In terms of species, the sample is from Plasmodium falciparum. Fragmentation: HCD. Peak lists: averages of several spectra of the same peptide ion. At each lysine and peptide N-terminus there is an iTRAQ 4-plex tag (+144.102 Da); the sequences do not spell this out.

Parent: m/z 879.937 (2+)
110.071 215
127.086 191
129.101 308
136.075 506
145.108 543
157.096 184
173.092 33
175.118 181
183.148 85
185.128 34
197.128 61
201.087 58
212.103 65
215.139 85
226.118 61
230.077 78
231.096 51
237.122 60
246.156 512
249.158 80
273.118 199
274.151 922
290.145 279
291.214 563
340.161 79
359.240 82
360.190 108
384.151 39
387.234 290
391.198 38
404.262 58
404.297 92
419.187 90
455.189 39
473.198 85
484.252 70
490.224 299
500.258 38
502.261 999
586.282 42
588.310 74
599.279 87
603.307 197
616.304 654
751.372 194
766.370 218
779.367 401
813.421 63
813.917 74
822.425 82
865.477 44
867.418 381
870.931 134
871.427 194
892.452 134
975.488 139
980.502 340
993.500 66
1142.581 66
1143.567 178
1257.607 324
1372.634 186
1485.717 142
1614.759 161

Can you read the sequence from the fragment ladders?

The precursor, m/z 879.937 with charge state 2+, has neutral mass 1757.859 Da.

y-ion ladder, read starting at the C-terminus, from H2O plus a proton (19.018):
y2 290.145: +271.127 = a gap consistent with D + R
y3 419.187: +129.042 = E
y4 490.224: +71.037 = A
y5 603.307: +113.083 = L/I
y6 766.370: +163.063 = Y
y7 867.418: +101.048 = T
y8 980.502: +113.084 = L/I
y9 1143.567: +163.065 = Y
y10 1257.607: +114.040 = N
y11 1372.634: +115.027 = D
y12 1485.717: +113.083 = L/I
Difference between MH+ and the last y ion: 273.15 = E with the terminal +144.10

b series from the N-terminal end, starting value H+ (1.007):
b1 274.151: +273.144 = E with the terminal +144.10
b2 387.234: +113.083 = L/I
b3 502.261: +115.027 = D
b4 616.304: +114.043 = N
b5 779.367: +163.063 = Y
b6 892.452: +113.085 = L/I
b7 993.500: +101.048 = T

So far the sequence reads ELDNYLTYLAE(271.127 Da), with masses in place of the unread parts. Any L could be I.

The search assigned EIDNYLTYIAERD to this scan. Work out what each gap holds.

- RD: calculated 271.128, observed 271.127
Total: 1757.859 Da calculated, 1757.859 Da from the precursor.

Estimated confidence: 99%
Peak assignments: {"imm(Y)": 136.075, "tag ion": 145.108, "int(AE-CO)": 173.092, "int(IA)": 185.128, "int(LT-H2O)": 197.128, "int(AE)": 201.087, "int(LT)": 215.139, "int(DN)": 230.077, "a1": 246.156, "y2-NH3": 273.118, "b1": 274.151, "y2": 290.145, "a2": 359.240, "b2": 387.234, "int(NYL)": 391.198, "y3": 419.187, "y4-NH3": 473.198, "b3-H2O": 484.252, "y4": 490.224, "b3": 502.261, "y5-NH3": 586.282, "a4": 588.310, "b4-NH3": 599.279, "y5": 603.307, "b4": 616.304, "a5": 751.372, "y6": 766.370, "b5": 779.367, "b12++": 813.421, "b12++ isotope": 813.917, "y7": 867.418, "prec-H2O++": 870.931, "prec-NH3++": 871.427, "b6": 892.452, "b7-H2O": 975.488, "y8": 980.502, "b7": 993.500, "y9": 1143.567, "y10": 1257.607, "y11": 1372.634, "y12": 1485.717}